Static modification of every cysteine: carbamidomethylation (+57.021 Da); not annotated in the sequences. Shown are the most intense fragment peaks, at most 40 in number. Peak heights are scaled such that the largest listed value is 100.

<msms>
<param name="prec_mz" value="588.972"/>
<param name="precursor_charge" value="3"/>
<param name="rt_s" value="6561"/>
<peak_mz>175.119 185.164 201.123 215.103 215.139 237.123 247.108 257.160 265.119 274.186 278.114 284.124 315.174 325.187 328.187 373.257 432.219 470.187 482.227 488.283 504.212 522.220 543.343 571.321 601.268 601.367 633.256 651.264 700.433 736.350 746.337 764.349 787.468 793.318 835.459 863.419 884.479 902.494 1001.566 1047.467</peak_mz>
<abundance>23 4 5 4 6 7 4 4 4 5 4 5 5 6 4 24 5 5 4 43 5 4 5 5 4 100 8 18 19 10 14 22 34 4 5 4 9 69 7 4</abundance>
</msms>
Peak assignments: 601.367 = y5; 902.494 = y8; 488.283 = y4; 787.468 = y7; 373.257 = y3; 175.119 = y1; 764.349 = b7; 700.433 = y6; 651.264 = b6; 746.337 = b7-18; 736.350 = a7; 884.479 = y8-18; 633.256 = b6-18; 237.123 = a2; 1001.566 = y9; 274.186 = y2; 504.212 = b5-18; 522.220 = b5; 215.103 = int. VD; 1047.467 = b10-18; 328.187 = int. LVD; 247.108 = b2-18; 257.160 = y2-17; 863.419 = b8; 265.119 = b2
Interpretation: YTEGAELVDSVLDVVR [confident, 99%]
Modifications: none
Elemental formula: C77H125N19O28
Calculated mass: 1763.8941 Da
Explained intensity: 86%
Backbone bonds with an ion: 12 of 15

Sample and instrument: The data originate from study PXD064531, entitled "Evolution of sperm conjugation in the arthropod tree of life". Sample conditions: organism: Cuerna striata; material: spermatostyles (pooled from several males); extract: SDS-PAGE gel slice, in-gel tryptic digest; fraction: gel slice 3. The proteins underwent trypsin digestion. The instrument was Orbitrap Fusion Lumos.